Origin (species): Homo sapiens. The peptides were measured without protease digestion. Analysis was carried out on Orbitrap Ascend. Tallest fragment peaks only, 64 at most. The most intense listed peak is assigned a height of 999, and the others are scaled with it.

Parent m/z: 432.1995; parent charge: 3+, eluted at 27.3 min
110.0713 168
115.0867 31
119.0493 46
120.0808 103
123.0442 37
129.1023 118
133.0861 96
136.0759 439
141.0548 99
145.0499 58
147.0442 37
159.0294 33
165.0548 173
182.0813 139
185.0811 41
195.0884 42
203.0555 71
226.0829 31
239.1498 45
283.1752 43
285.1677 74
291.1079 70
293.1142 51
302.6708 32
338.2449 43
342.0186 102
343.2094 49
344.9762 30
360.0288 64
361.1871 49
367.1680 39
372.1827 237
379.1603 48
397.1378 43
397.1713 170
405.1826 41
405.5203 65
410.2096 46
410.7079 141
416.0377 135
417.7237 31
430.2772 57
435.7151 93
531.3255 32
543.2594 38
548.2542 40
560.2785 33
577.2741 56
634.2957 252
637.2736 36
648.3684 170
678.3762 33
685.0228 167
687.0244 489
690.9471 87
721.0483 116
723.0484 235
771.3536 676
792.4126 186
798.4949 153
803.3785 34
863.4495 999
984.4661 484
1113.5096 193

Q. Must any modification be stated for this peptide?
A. None.

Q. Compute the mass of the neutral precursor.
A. From (m/z − 1.00728) × 3 we get 1293.577 Da.

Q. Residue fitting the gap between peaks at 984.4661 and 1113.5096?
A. A difference of 129.0435 is observed; it matches glutamate (E), residue mass 129.0426.

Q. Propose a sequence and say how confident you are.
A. RQYEGHVNEY
Confidence: firm

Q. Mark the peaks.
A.
182.0813	y1+
285.1677	b2+
577.2741	b4+
634.2957	b5+
771.3536	b6+
435.7151	b7++
984.4661	b8+
1113.5096	b9+
293.1142	y2-H2O+
548.2542	b9-H2O++
110.0713	immonium H
136.0759	immonium Y